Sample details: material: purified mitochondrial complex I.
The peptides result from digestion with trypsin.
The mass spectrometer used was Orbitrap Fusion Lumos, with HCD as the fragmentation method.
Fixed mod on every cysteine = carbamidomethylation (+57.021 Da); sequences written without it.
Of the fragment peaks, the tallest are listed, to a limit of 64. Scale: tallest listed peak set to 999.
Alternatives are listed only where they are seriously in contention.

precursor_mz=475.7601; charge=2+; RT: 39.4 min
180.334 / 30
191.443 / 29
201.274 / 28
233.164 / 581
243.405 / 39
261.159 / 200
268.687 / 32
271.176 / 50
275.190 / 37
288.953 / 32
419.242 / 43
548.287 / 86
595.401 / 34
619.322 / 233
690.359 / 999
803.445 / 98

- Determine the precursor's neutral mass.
  A neutral mass of 949.506 Da follows from (m/z − 1.00728) × 2.

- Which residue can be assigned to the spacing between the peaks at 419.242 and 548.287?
  gap=129.045; residue=glutamate (E); residue mass=129.043

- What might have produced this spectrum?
  FLAAEMLR
Posterior probability: 0.99

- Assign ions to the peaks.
  y6 (690.359); a2 (233.164); y5 (619.322); b2 (261.159); y7 (803.445); y4 (548.287); y2-NH3 (271.176); y3 (419.242)

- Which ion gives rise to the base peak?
  What appears at m/z 690.359 is y6, namely the last 6 residues (AAEMLR), charge 1+.

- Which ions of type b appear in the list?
  b2.

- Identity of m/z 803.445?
  Identity of m/z 803.445: y7 - the last 7 residues (LAAEMLR), charge 1+.

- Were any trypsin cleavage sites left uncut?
  No, none.